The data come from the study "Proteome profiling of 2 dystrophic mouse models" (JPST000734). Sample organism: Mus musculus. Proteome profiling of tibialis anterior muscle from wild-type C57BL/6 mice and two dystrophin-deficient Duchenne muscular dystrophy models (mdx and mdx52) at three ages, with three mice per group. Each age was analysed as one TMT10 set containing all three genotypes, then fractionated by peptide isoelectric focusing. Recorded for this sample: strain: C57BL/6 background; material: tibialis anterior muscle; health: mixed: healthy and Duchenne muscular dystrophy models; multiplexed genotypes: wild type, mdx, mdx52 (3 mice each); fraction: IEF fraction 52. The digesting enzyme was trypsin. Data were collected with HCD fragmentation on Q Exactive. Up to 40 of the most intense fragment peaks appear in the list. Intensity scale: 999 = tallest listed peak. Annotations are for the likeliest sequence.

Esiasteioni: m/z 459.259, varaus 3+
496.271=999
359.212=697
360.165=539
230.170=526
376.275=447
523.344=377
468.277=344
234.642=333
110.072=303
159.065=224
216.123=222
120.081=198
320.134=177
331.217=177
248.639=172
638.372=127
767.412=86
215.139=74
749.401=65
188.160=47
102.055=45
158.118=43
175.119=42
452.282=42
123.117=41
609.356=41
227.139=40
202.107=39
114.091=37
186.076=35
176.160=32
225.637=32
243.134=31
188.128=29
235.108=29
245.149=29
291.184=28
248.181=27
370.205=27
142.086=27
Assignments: [(376.275, "y1 +K[TMT6plex]"), (523.344, "y2 +F"), (638.372, "y3 +D"), (767.412, "y4 +E"), (359.212, "b1 +[TMT6plex]-E"), (496.271, "b2 +H"), (248.639, "b2 2+"), (609.356, "b3 +I"), (749.401, "y4-H2O"), (331.217, "a1"), (468.277, "a2"), (215.139, "int. IE-CO"), (243.134, "int. IE"), (102.055, "imm E"), (110.072, "imm H"), (120.081, "imm F"), (230.170, "tag ion")]
Ranked matches:
1. [TMT6plex]-EHIEDFK[TMT6plex] - secure, 99%
Calculated monoisotopic mass: 1374.7549 Da | Cleavages seen: 6 of 6 | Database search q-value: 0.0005 | Source protein: Activity-dependent neuroprotector homeobox protein (Adnp, Q9Z103) | Position in protein: 33-39 | Species: Mus musculus | Precursor neutral mass: 1374.755 Da | Order not fixed by the main ion series: none